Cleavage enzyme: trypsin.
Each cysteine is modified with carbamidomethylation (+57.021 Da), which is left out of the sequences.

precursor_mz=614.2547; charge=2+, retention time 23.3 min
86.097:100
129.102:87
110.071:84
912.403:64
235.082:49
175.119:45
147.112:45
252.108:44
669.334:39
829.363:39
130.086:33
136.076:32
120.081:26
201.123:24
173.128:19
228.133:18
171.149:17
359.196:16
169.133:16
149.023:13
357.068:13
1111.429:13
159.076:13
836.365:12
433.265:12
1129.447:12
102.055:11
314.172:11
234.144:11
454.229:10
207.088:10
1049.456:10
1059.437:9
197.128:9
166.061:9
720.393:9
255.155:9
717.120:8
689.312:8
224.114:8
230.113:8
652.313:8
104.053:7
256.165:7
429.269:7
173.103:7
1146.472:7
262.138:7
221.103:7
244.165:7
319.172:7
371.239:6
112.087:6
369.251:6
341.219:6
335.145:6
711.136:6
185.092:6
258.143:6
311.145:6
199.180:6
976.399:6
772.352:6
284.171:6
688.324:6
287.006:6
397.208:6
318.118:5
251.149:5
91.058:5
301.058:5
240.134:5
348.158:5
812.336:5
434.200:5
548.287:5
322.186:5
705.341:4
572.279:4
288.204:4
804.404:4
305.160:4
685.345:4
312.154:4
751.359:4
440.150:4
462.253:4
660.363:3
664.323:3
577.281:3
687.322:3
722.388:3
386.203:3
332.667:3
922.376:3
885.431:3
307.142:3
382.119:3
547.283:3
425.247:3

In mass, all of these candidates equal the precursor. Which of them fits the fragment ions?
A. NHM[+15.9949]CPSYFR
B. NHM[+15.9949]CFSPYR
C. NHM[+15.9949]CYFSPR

A (NHM[+15.9949]CPSYFR). Matched fragment ions of the b and y series: 7 for A, 5 for B and 5 for C.

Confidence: confident
Identified fragments: imm H = 110.071, y7-CH4SO = 912.403, b2-NH3 = 235.082, y1 = 175.119, b2 = 252.108, y5 = 669.334, y6 = 829.363, imm Y = 136.076, imm F = 120.081, y8-CH4SO = 1049.456, a2 = 224.114, y5-NH3 = 652.313, imm M = 104.053, imm R-NH3 = 112.087, b3-CH4SO = 335.145, y7 = 976.399, y6-NH3 = 812.336, y2 = 322.186, y4 = 572.279, y2-NH3 = 305.160, b3-NH3 = 382.119